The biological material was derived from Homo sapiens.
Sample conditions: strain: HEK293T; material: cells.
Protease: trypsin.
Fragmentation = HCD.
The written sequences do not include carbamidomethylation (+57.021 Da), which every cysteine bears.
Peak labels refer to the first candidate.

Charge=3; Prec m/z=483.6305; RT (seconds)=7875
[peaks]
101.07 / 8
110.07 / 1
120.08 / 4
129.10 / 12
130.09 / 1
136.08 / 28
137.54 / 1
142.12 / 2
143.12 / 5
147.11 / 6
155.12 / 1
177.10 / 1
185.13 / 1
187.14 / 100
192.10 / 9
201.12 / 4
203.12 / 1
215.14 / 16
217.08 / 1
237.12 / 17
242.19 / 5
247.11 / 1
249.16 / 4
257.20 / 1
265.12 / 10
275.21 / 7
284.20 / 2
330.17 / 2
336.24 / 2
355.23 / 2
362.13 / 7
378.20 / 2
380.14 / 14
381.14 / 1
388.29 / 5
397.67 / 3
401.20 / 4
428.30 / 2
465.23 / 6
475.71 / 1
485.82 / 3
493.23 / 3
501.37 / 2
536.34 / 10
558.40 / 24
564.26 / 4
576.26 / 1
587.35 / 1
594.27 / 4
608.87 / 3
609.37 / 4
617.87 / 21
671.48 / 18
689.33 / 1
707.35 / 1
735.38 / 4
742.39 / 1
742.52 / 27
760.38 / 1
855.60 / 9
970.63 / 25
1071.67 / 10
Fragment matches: 147.11 = y1 +K, 275.21 = y2 +K, 388.29 = y3 +L, 501.37 = y4 +L, 558.40 = y5 +G, 671.48 = y6 +I, 336.24 = y6^2, 742.52 = y7 +A, 855.60 = y8 +I, 428.30 = y8^2, 970.63 = y9 +D, 485.82 = y9^2, 1071.67 = y10 +T, 536.34 = y10^2, 617.87 = y11^2 +Y, 215.14 = b2 +TL, 378.20 = b3 +Y, 594.27 = b5 +TD, 707.35 = b6 +I, 129.10 = y1-18, 130.09 = y1-17, 257.20 = y2-18, 608.87 = y11-18^2, 576.26 = b5-18, 760.38 = b7-18, 187.14 = a2, 185.13 = int IA, 217.08 = int TD, 237.12 = int YT-28, 242.19 = int LK, 247.11 = int YT-18, 265.12 = int YT, 284.20 = int IGL, 330.17 = int TDI, 355.23 = int IAIG, 362.13 = int YTD-18, 380.14 = int YTD, 401.20 = int TDIA, 493.23 = int LYTD, 136.08 = Imm-Y
Top hit: TLYTDIAIGLLKK
Match confidence: 0.99
Other contenders: n/a
Mods: none
Chemical formula: C68H117N15O19
Monoisotopic mass: 1447.8650 Da
Precursor mass error: +3.2 ppm
Matched intensity: 85%
Bond coverage: 11 of 12
From protein: Probable ATP-dependent RNA helicase DHX35 (DHX35, Q9H5Z1)
Order taken from the database: T1-L2